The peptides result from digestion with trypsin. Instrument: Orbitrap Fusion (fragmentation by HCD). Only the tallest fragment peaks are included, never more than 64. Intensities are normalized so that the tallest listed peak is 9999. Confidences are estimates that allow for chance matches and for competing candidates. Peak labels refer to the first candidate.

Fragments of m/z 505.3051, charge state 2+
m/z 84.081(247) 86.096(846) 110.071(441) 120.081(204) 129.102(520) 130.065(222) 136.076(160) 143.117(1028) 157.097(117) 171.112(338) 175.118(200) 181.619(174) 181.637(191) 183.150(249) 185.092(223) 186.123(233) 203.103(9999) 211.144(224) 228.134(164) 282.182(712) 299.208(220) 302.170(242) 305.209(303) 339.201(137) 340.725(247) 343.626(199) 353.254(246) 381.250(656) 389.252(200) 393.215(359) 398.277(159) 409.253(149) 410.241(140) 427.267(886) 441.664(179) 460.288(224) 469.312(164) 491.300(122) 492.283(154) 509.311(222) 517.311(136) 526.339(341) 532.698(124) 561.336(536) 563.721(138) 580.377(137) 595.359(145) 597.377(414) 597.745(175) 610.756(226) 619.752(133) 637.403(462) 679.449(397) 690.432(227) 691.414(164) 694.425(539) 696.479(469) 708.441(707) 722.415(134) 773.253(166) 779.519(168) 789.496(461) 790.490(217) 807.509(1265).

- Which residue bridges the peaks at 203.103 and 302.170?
  The separation is 99.067, consistent with valine (V) at residue mass 99.068.

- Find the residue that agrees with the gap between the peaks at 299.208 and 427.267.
  Observed 128.059, residue mass 128.059, matched to glutamine (Q).

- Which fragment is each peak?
  y2 +PS (203.103); y3 +V (302.170); b2 +IG (171.112); b3 +K (299.208); b4 +Q (427.267); b6 +PI (637.403); b7 +A (708.441); b8 +V (807.509); y2-H2O (185.092); b3-NH3 (282.182); b4-H2O (409.253); b4-NH3 (410.241); b7-H2O (690.432); b7-NH3 (691.414); b8-H2O (789.496); b8-NH3 (790.490); a2 (143.117); a8 (779.519); internal PI-CO (183.150); internal GK (186.123); internal PI (211.144); internal QPI (339.201); internal PIAV (381.250); Imm-K-NH3 (84.081); Imm-L/I (86.096)

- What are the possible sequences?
  IGKQPIAVPS, probability 0.99